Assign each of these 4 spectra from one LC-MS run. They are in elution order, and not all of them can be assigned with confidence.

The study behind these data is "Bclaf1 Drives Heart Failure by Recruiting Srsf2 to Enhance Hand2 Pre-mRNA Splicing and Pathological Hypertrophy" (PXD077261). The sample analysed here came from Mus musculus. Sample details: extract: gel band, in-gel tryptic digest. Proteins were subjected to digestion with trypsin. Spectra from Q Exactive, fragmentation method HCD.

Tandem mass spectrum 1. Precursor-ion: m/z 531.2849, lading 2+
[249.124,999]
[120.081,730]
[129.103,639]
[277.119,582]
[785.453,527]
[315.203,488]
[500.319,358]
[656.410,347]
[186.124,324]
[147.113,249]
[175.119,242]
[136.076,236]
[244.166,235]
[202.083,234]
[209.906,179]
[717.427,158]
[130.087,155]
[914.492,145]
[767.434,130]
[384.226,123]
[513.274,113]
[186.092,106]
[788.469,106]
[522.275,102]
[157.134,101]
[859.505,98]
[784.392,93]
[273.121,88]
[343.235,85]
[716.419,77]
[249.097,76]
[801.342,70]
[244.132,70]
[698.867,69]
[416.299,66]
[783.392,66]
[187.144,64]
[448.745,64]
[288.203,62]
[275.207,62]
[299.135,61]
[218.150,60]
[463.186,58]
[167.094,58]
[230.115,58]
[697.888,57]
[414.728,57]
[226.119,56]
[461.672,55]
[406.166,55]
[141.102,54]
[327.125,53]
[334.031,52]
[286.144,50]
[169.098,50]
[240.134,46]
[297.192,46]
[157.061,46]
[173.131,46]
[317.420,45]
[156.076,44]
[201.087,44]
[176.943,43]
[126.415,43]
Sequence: FEEGVGKPAK [0.99]
Elemental formula: C48H76N12O15
Cleavages seen: 8 of 9
Protein: Exocyst complex component 8 (Exoc8, Q6PGF7)
Peaks accounted for:
147.113,y1
218.150,y2
315.203,y3
500.319,y5
656.410,y7
785.453,y8
914.492,y9
277.119,b2
406.166,b3
463.186,b4
129.103,y1-H2O
130.087,y1-NH3
297.192,y3-H2O
384.226,y8-H2O++
448.745,y9-H2O++
249.124,a2
522.275,precursor-H2O++
141.102,int(PA-CO)
169.098,int(PA)
186.124,int(GK)
120.081,imm(F)

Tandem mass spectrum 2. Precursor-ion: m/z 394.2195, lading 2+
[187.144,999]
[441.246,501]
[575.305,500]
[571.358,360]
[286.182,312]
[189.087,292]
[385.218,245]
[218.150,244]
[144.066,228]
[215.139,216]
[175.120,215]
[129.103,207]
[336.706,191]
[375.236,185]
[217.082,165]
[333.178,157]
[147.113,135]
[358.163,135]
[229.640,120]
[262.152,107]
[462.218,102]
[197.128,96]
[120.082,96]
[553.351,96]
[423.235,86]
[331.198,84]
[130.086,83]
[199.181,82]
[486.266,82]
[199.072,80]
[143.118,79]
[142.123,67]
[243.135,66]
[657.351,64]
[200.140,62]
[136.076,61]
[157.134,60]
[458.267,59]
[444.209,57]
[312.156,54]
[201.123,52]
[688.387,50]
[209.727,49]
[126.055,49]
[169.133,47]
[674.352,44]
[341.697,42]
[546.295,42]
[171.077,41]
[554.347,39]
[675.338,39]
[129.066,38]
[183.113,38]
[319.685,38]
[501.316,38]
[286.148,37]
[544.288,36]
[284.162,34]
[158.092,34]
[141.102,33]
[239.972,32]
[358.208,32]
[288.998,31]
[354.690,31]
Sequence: QLAQEAK [0.75]
Peaks accounted for:
147.113,y1
218.150,y2
546.295,y5
441.246,b4
129.103,y1-H2O
130.086,y1-NH3
200.140,y2-H2O
201.123,y2-NH3
423.235,b4-H2O
385.218,precursor-H2O++

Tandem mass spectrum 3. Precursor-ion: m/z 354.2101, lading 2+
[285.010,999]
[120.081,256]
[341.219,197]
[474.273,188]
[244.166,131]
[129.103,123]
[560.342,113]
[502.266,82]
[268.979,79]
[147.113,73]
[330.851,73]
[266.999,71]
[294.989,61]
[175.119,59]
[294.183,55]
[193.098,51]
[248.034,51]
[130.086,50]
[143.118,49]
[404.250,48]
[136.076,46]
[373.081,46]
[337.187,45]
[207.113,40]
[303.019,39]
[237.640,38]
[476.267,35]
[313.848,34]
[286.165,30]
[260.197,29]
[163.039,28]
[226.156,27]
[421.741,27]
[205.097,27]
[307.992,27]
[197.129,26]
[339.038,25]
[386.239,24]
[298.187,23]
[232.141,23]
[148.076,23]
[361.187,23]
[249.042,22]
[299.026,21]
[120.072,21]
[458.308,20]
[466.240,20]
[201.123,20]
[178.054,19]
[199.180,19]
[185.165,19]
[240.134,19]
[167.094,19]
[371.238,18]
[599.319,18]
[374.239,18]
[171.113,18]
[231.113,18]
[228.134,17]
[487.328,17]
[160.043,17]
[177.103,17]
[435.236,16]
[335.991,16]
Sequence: FGVSGIK [0.90]
Elemental formula: C33H54N8O9
Cleavages seen: 5 of 6
Protein: AHNAK nucleoprotein (Ahnak, E9Q616)
Peaks accounted for:
147.113,y1
260.197,y2
404.250,y4
560.342,y6
205.097,b2
129.103,y1-H2O
130.086,y1-NH3
386.239,y4-H2O
177.103,a2
120.081,imm(F)

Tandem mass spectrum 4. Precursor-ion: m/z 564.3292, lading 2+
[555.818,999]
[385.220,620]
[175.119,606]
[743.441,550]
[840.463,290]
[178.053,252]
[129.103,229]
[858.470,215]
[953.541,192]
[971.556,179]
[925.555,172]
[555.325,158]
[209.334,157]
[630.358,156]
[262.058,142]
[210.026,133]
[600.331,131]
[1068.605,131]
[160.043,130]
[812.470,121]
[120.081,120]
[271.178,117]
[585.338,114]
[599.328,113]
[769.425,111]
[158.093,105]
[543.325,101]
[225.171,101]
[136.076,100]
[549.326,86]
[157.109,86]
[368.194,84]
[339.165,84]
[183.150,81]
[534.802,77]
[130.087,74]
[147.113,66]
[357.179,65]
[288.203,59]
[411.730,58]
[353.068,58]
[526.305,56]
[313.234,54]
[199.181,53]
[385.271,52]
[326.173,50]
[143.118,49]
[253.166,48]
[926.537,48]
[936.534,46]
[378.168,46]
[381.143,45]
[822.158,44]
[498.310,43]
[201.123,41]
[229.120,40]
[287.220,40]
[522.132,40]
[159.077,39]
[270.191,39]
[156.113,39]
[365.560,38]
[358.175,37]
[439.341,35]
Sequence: RIDISPSALR [0.99]
Elemental formula: C48H86N16O15
Cleavages seen: 8 of 9
Protein: Bcl-2-associated transcription factor 1 (Bclaf1, Q8K019)
Peaks accounted for:
175.119,y1
288.203,y2
543.325,y5
630.358,y6
743.441,y7
858.470,y8
971.556,y9
270.191,b2
385.220,b3
498.310,b4
585.338,b5
769.425,b7
840.463,b8
953.541,b9
157.109,y1-H2O
158.093,y1-NH3
271.178,y2-NH3
526.305,y5-NH3
253.166,b2-NH3
368.194,b3-NH3
411.730,b8-H2O++
555.325,precursor-H2O++
555.818,precursor-NH3++
159.077,int(SA)
201.123,int(IS)
229.120,int(ID)